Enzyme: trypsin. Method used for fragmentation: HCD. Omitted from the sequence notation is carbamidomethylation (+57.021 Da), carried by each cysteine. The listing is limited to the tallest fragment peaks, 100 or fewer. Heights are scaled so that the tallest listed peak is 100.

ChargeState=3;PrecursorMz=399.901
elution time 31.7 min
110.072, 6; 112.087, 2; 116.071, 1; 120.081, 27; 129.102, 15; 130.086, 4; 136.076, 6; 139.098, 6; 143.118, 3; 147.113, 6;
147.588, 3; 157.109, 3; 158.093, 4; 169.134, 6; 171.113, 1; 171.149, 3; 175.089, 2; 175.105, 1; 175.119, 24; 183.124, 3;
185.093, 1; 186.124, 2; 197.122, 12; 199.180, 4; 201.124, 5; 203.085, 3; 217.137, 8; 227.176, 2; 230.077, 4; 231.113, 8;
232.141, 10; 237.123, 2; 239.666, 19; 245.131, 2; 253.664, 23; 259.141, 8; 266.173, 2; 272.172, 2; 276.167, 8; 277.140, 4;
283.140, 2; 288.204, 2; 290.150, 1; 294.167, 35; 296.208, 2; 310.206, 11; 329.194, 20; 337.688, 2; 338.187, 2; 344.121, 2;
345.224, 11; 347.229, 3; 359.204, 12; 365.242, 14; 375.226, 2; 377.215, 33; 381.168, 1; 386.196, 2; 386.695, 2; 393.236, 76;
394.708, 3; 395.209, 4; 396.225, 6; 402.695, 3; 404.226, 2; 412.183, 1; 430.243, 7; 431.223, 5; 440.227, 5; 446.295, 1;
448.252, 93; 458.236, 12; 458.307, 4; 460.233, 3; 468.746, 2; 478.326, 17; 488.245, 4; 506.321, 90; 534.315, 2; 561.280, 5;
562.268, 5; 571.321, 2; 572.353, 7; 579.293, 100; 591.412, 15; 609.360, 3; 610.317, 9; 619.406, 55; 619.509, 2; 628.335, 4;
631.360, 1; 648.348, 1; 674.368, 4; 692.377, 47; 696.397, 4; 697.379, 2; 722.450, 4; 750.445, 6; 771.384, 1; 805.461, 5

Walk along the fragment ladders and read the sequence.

Converting the precursor at m/z 399.901 (3+) to neutral mass gives 1196.681 Da.

y ladder as read from the C-terminus, with water plus a proton (19.018) as the base:
y1 175.119: +156.101 = R
y2 276.167: +101.048 = T
y3 377.215: +101.048 = T
y4 448.252: +71.037 = A
y5 579.293: +131.041 = M
y6 692.377: +113.084 = L/I
y7 805.461: +113.084 = L/I
Last y ion to MH+: 392.23 = a gap of unknown composition

Stepping through the b ions from the N-terminus, beginning from a proton (1.007):
b2 294.167: +293.160 = possibly H + R
b3 393.236: +99.069 = V
b4 506.321: +113.085 = L/I
b5 619.406: +113.085 = L/I
b6 750.445: +131.039 = M

The steps fix [gap 293.160]VLLMATTR, where a mass stands for residues that they leave open. I and L are not distinguished.

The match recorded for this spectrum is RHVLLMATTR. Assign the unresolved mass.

RH weighs 293.160, for the gap of 293.160.
Total: 1196.681 Da calculated, 1196.681 Da from the precursor.

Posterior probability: 99%
Labelled peaks:
- 579.293: y_5
- 448.252: y_4
- 506.321: b_4
- 393.236: b_3
- 619.406: b_5
- 692.377: y_6
- 294.167: b_2
- 377.215: y_3
- 175.119: y_1
- 253.664: b_4^2
- 478.326: a_4
- 591.412: a_5
- 365.242: a_3
- 359.204: y_3-H2O
- 197.122: b_3^2
- 310.206: b_5^2
- 276.167: y_2
- 259.141: y_2-NH3
- 217.137: LM-CO internal
- 430.243: y_4-H2O
- 750.445: b_6
- 110.072: imm H
- 805.461: y_7
- 431.223: y_4-NH3
- 562.268: y_5-NH3
- 561.280: y_5-H2O
- 674.368: y_6-H2O
- 158.093: y_1-NH3
- 199.180: LL-CO internal
- 277.140: b_2-NH3
- 722.450: a_6
- 203.085: MA internal
- 147.588: b_2^2
- 157.109: y_1-H2O
- 112.087: imm R-NH3
- 375.226: b_3-H2O
- 245.131: LM internal
- 337.688: y_6-H2O^2
- 227.176: LL internal
- 266.173: a_2
- 175.089: MA-CO internal
- 290.150: y_5^2